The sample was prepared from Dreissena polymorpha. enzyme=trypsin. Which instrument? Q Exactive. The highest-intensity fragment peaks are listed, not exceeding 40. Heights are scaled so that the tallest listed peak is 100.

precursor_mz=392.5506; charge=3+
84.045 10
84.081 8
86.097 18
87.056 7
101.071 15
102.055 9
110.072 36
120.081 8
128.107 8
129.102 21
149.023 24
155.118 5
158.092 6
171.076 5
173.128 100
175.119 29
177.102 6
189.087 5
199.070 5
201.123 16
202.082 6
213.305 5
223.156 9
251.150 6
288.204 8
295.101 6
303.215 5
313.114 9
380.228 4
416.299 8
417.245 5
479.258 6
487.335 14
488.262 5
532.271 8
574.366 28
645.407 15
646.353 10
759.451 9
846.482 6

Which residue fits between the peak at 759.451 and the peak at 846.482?
The gap comes to 87.031. The residue that fits is serine (S), residue mass 87.032.

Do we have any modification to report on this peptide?
No modifications to list.

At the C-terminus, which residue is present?
Arginine (R)

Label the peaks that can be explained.
175.119 [y1]; 303.215 [y2]; 416.299 [y3]; 487.335 [y4]; 574.366 [y5]; 645.407 [y6]; 759.451 [y7]; 380.228 [y7^2]; 846.482 [y8]; 488.262 [y9^2]; 201.123 [b2]; 158.092 [y1-NH3]; 479.258 [y9-H2O^2]; 173.128 [a2]; 202.082 [int SN]; 84.045 [Imm-E-H2O]; 84.081 [Imm-K-NH3]; 86.097 [Imm-L/I]; 87.056 [Imm-N]; 102.055 [Imm-E]

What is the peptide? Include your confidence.
TVESNASALKR
Estimated confidence: 99%

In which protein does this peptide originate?
DRBM domain-containing protein (DPMN_146025, A0A9D4J1Q6), residues 620 to 630 (shared; other genes: 2).